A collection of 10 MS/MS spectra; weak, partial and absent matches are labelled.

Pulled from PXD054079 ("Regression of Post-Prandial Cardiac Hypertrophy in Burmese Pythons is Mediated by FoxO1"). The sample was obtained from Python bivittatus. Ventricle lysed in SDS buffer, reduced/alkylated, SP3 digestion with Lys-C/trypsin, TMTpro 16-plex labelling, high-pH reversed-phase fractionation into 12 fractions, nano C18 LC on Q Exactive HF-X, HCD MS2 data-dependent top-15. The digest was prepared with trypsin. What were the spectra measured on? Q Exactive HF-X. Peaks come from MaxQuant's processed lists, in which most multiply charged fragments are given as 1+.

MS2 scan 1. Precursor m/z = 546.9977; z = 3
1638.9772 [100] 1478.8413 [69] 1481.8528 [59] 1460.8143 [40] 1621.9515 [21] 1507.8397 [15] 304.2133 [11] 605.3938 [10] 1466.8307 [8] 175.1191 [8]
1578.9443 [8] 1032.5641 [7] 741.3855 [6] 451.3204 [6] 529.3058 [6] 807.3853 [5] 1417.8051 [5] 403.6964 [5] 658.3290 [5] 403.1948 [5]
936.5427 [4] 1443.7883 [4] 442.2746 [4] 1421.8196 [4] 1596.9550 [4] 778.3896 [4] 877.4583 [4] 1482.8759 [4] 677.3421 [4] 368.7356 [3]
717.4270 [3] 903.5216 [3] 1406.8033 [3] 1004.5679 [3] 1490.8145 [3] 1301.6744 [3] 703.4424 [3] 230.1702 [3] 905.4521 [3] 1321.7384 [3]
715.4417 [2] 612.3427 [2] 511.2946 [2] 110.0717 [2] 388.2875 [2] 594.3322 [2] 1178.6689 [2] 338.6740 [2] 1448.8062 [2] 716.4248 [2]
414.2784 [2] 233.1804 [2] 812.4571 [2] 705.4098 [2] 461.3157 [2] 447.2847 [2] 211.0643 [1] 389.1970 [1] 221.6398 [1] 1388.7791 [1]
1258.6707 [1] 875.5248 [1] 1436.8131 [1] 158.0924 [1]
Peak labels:
- 175.1191: y(1)+
- 304.2133: y(2)++
- 368.7356: y(3)++
- 936.5427: y(5)+
- 703.4424: b(3)+
- 903.5216: b(5)+
- 1032.5641: b(6)+
- 158.0924: y(1)-NH3+
- 875.5248: a(5)+
- 1004.5679: a(6)+
- 1638.9772: precursor+
Assignment: [+304.2071]-ERLEAEK[+304.2071]R
Probability correct: 0.35
Other possibilities: [+304.2071]-RELEAEK[+304.2071]R (confidence 0.10); none of these (confidence 0.55)
These differ by one swap of neighbours.

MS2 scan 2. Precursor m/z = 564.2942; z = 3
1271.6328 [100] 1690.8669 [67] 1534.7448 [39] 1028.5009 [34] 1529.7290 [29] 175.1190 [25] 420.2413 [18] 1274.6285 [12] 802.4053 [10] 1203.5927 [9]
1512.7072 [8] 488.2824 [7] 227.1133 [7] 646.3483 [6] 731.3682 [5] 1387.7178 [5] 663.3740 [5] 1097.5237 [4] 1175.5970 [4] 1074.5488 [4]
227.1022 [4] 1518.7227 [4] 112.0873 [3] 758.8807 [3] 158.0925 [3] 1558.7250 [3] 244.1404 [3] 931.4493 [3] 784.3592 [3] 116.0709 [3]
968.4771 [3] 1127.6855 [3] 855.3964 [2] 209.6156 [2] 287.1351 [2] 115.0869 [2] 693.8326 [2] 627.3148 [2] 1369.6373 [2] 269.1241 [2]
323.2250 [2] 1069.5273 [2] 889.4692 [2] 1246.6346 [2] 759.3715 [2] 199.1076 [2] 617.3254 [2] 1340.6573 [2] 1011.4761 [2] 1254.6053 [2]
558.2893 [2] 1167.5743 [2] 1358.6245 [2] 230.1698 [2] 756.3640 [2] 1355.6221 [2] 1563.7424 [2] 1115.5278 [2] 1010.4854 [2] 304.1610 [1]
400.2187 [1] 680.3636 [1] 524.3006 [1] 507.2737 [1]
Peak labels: none
Assignment: no confident match

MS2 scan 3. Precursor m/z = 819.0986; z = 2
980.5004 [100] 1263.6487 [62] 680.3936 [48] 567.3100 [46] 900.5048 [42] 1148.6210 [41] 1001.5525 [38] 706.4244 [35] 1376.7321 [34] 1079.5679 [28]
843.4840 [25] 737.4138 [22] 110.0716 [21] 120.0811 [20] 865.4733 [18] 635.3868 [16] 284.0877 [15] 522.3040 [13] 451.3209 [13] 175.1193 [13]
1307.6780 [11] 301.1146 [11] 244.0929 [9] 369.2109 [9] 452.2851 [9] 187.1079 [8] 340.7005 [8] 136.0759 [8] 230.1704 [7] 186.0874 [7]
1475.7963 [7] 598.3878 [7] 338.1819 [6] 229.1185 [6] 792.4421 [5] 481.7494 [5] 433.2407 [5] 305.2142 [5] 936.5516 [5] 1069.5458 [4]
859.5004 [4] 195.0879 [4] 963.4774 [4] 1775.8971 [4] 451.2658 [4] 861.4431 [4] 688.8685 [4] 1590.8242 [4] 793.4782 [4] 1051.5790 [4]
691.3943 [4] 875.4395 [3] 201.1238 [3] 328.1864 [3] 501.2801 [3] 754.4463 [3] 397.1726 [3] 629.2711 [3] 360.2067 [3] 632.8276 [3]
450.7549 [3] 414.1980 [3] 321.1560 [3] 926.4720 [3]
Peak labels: none
Assignment: unassigned

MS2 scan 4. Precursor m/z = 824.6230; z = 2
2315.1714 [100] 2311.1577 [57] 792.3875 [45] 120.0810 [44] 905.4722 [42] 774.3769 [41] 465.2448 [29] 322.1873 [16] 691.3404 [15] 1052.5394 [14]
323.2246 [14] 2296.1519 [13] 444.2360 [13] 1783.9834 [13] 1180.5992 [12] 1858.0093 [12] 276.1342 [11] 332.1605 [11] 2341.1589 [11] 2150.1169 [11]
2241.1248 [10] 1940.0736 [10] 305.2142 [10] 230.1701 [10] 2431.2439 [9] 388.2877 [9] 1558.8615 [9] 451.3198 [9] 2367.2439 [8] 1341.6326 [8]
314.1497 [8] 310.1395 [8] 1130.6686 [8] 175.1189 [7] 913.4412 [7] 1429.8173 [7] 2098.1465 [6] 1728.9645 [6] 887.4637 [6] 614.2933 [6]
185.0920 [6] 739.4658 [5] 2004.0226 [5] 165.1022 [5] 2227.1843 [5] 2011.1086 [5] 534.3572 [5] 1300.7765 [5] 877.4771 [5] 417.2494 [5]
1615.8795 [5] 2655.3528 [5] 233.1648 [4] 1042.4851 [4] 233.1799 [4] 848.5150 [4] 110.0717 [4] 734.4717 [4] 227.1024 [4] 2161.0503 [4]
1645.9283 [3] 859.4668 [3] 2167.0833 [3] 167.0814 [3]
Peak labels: none
Assignment: unknown

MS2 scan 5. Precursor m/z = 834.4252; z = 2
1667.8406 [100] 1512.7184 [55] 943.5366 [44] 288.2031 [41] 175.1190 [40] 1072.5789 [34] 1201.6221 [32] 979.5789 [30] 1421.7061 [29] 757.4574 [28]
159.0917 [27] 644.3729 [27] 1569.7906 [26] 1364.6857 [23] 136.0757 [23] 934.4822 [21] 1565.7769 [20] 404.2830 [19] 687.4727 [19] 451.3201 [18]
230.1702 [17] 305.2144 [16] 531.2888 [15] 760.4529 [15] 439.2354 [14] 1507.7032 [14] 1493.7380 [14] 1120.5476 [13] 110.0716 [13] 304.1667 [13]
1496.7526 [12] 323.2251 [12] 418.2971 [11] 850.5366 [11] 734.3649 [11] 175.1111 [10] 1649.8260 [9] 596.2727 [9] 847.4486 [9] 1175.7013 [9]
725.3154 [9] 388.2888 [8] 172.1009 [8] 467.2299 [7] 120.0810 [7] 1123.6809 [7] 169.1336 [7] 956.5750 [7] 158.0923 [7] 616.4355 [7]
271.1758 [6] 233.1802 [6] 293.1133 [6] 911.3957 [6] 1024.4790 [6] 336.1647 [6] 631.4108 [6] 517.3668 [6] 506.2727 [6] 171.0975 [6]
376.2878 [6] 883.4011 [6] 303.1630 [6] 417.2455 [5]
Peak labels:
- 175.1190: y(1)+
- 506.2727: y(4)+
- 934.4822: y(7)+
- 1120.5476: y(9)+
- 734.3649: b(4)+
- 847.4486: b(5)+
- 1493.7380: b(10)+
- 158.0923: y(1)-NH3+
- 1667.8406: precursor+
- 159.0917: imm. W
- 305.2144: intact tag
Assignment: [+304.2071]-QDADIWEMLSR
Probability correct: 0.55
Other possibilities: none of these (confidence 0.45)

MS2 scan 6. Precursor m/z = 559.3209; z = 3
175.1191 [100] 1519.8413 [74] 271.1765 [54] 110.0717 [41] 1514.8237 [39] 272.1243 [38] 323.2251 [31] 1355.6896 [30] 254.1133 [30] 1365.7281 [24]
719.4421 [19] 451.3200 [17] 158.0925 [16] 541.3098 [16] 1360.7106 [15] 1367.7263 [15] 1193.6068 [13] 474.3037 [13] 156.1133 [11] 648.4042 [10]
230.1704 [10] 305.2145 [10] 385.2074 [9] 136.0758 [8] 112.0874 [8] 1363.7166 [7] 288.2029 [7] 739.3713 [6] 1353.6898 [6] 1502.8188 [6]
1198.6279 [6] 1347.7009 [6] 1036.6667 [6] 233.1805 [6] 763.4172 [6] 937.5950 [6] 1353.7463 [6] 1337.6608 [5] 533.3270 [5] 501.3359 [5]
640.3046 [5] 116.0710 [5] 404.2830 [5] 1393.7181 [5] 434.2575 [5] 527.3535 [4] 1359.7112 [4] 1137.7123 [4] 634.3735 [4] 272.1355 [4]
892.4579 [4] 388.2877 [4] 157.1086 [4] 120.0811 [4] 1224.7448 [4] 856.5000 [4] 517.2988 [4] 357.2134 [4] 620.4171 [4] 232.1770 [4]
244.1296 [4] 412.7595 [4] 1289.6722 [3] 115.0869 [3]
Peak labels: none
Assignment: unassigned

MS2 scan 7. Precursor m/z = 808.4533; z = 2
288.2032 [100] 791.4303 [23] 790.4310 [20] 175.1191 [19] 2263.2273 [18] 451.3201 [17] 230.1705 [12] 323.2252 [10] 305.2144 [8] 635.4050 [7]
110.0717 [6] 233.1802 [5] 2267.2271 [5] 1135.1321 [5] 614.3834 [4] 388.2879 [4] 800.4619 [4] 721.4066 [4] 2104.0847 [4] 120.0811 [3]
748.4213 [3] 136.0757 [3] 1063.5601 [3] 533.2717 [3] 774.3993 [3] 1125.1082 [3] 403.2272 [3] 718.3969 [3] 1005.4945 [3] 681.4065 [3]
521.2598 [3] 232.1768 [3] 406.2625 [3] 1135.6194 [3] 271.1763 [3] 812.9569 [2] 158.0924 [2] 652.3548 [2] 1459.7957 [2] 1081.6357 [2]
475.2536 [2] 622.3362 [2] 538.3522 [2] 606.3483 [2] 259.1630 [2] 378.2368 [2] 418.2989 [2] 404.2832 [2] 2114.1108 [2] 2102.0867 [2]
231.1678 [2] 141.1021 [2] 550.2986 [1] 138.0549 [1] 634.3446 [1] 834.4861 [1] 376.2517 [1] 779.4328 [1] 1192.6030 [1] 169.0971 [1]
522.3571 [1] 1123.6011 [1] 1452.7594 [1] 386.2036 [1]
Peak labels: none
Assignment: not identified

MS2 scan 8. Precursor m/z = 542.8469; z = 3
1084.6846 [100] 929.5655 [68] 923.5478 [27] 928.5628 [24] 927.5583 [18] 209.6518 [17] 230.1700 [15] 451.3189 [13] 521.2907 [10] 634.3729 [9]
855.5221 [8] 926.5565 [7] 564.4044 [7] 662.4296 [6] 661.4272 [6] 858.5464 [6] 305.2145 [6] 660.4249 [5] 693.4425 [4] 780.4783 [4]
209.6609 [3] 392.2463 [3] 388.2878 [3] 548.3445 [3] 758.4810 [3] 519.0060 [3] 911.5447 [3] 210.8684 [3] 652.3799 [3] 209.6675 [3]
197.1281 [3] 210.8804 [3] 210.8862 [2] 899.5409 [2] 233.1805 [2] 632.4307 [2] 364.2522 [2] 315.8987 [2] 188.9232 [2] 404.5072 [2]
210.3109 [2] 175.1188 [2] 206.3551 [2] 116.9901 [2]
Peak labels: none
Assignment: none found

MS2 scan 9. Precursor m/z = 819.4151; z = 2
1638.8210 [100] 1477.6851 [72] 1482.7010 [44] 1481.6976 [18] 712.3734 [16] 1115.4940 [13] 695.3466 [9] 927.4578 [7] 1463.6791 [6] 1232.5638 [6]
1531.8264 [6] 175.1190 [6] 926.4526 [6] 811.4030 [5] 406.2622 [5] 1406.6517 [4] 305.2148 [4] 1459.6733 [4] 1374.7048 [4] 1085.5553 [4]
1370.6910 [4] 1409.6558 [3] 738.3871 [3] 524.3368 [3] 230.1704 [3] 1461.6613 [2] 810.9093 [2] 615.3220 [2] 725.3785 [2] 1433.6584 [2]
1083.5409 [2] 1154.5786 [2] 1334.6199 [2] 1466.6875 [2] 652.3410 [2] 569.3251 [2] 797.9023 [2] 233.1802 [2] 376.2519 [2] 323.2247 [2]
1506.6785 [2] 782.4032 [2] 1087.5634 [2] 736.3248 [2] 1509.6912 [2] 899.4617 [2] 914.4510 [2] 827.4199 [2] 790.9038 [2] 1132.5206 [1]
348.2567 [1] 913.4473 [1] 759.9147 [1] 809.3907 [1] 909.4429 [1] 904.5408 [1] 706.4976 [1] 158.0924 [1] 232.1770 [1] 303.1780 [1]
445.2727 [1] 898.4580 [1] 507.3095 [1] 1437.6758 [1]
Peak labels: none
Assignment: unassigned

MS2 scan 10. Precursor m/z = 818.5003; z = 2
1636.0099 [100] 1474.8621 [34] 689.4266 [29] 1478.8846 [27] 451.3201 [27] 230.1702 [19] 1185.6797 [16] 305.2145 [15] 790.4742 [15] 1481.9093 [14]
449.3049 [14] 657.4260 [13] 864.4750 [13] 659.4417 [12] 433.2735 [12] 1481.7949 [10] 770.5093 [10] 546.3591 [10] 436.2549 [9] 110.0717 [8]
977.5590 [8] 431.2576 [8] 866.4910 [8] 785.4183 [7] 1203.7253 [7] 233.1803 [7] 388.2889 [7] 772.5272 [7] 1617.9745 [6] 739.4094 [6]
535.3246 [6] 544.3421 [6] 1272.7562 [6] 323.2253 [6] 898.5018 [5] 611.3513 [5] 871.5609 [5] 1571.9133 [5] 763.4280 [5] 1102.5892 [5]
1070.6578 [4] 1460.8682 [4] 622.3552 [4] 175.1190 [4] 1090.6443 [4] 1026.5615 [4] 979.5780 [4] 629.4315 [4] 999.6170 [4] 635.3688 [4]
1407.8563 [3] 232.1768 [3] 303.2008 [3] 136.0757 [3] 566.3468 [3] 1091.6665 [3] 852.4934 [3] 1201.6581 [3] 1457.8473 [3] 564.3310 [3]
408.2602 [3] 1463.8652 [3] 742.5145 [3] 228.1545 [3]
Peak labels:
- 451.3201: y(1)+
- 864.4750: y(4)+
- 977.5590: y(5)+
- 1090.6443: y(6)+
- 1203.7253: y(7)+
- 433.2735: b(1)+
- 546.3591: b(2)+
- 659.4417: b(3)+
- 772.5272: b(4)+
- 1185.6797: b(7)+
- 136.0757: imm. Y
- 305.2145: intact tag
Assignment: [+304.2071]-QLLLYYSK[+304.2071]
Probability correct: 0.75
Other possibilities: none of these (confidence 0.25)